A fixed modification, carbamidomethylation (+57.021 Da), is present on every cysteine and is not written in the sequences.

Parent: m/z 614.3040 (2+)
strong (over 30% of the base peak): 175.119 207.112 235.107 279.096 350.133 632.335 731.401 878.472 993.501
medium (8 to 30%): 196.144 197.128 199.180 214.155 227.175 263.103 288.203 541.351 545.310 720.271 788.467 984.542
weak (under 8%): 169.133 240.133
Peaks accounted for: 175.119: y1 +R; 288.203: y2 +L; 545.310: y4 +QE; 632.335: y5 +S; 731.401: y6 +V; 878.472: y7 +F; 993.501: y8 +D; 235.107: b2 +AY; 350.133: b3 +D; 207.112: a2; 263.103: DF internal; 279.096: YD internal
Candidate sequences: {"AYDFVSQELR": 0.50, "AYDFVSQEIR": 0.50}
The I/L forms fit the peaks equally well.
Precursor neutral mass: 1226.593 Da

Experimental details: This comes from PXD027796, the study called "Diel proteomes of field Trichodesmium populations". Digestion was done with trypsin. Instrument of acquisition: Q Exactive HF.